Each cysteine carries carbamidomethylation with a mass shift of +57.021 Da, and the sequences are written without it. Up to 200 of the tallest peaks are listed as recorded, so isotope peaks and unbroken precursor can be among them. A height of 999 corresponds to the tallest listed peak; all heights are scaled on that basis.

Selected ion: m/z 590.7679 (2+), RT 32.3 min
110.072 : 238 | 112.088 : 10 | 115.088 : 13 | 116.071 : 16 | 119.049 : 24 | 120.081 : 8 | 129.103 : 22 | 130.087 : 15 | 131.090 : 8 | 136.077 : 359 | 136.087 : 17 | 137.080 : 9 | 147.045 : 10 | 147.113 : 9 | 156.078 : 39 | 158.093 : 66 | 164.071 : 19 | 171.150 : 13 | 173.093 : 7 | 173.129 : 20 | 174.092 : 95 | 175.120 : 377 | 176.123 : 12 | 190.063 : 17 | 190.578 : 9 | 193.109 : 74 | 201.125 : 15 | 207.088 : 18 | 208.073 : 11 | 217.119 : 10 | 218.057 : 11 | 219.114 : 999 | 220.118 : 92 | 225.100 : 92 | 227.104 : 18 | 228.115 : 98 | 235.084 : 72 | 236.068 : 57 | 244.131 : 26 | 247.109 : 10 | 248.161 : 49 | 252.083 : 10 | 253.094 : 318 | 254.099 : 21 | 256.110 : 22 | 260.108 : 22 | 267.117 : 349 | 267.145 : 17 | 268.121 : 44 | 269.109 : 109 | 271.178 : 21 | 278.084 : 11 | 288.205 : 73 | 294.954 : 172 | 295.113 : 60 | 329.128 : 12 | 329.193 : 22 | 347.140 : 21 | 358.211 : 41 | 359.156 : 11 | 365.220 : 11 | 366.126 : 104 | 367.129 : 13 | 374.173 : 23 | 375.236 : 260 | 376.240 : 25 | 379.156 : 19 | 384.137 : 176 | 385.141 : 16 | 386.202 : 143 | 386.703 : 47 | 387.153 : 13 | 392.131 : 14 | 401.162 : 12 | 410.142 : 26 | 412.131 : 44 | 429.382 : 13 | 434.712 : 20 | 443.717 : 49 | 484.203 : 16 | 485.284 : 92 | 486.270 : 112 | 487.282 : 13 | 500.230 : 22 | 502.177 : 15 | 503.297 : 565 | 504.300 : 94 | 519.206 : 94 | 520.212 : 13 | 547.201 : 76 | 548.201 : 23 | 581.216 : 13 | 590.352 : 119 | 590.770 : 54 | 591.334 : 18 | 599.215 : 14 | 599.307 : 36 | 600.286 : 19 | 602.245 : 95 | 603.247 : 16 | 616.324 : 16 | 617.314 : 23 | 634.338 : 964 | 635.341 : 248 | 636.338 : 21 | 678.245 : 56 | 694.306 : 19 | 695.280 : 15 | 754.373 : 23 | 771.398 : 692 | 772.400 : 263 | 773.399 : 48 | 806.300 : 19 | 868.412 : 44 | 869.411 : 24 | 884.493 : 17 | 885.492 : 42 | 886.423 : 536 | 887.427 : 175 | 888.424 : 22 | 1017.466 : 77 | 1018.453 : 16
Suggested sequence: YMN(deam)HMQSLR (99%)
Precursor error: +4.0 ppm | Share of listed intensity explained: 72% | Residues whose order the peaks leave open: none
What each peak is:
* 110.072 = immonium H
* 112.088 = immonium R-NH3
* 136.077 = immonium Y
* 137.080 = immonium Y M+1
* 158.093 = y1-NH3
* 173.129 = int. SL-CO
* 175.120 = y1
* 176.123 = y1 M+1
* 201.125 = int. SL
* 225.100 = int. N(deam)H-CO
* 253.094 = int. N(deam)H
* 254.099 = int. N(deam)H M+1
* 260.108 = int. MQ
* 267.117 = a2
* 268.121 = a2 M+1
* 269.109 = int. HM
* 271.178 = y2-NH3
* 288.205 = y2
* 295.113 = b2
* 329.128 = int. MQS-H2O
* 347.140 = int. MQS
* 358.211 = y3-NH3
* 375.236 = y3
* 376.240 = y3 M+1
* 384.137 = int. MN(deam)H
* 385.141 = int. MN(deam)H M+1
* 386.202 = y6^2
* 386.703 = y6^2 M+1
* 392.131 = b3-H2O
* 410.142 = b3
* 434.712 = y7-H2O^2
* 443.717 = y7^2
* 484.203 = int. HMQS
* 485.284 = y4-H2O
* 486.270 = y4-NH3
* 500.230 = y8-H2O^2
* 503.297 = y4
* 504.300 = y4 M+1
* 519.206 = a4
* 520.212 = a4 M+1
* 547.201 = b4
* 548.201 = b4 M+1
* 590.770 = prec^2
* 616.324 = y5-H2O
* 617.314 = y5-NH3
* 634.338 = y5
* 635.341 = y5 M+1
* 678.245 = b5
* 754.373 = y6-NH3
* 771.398 = y6
* 772.400 = y6 M+1
* 773.399 = y6 M+2
* 806.300 = b6
* 868.412 = y7-H2O
* 869.411 = y7-H2O M+1
* 886.423 = y7
* 887.427 = y7 M+1
* 888.424 = y7 M+2
* 1017.466 = y8

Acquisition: Material from Homo sapiens was analysed. Enzyme: trypsin. Note that fragmentation was by HCD.